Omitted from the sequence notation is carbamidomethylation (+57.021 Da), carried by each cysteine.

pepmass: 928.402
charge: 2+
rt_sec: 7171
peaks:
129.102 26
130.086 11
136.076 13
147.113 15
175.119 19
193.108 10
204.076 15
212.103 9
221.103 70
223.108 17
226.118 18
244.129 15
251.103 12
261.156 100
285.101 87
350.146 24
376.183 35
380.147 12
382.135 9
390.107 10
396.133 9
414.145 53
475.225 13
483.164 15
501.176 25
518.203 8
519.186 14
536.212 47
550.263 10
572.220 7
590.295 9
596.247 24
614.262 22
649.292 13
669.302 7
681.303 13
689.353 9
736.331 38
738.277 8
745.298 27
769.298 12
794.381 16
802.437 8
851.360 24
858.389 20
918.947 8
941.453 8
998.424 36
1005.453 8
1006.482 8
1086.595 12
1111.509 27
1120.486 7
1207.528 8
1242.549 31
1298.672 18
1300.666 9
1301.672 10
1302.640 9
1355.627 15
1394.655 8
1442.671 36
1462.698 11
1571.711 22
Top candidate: M(ox)HESLMLFDSICN(deam)NK [95%]
Modified residues: oxidation on M1 and deamidation on N13
Bond coverage: 13 of 14
Matched peaks:
- 147.11: y1
- 261.16: y2
- 376.18: y3
- 536.21: y4
- 649.29: y5
- 736.33: y6
- 851.36: y7
- 998.42: y8
- 1111.51: y9
- 1242.55: y10
- 1355.63: y11
- 1442.67: y12
- 1571.71: y13
- 285.10: b2
- 414.15: b3
- 501.18: b4
- 614.26: b5
- 745.30: b6
- 858.39: b7
- 1005.45: b8
- 1120.49: b9
- 129.10: y1-H2O
- 130.09: y1-NH3
- 244.13: y2-NH3
- 518.20: y4-H2O
- 519.19: y4-NH3
- 221.10: b2-CH4SO
- 350.15: b3-CH4SO
- 396.13: b3-H2O
- 483.16: b4-H2O
- 550.26: b5-CH4SO
- 596.25: b5-H2O
- 681.30: b6-CH4SO
- 794.38: b7-CH4SO
- 941.45: b8-CH4SO
- 390.11: CN(deam)N internal

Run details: Taxon: Mus musculus. Sample conditions: material: whole brain lysate immunoprecipitate; treatment: anti-Gαo IP, GDP; dose: 100 µM nucleotide; extract: gel plug in-gel tryptic digest. The proteins were cleaved with trypsin. Acquired on Q Exactive Plus with HCD.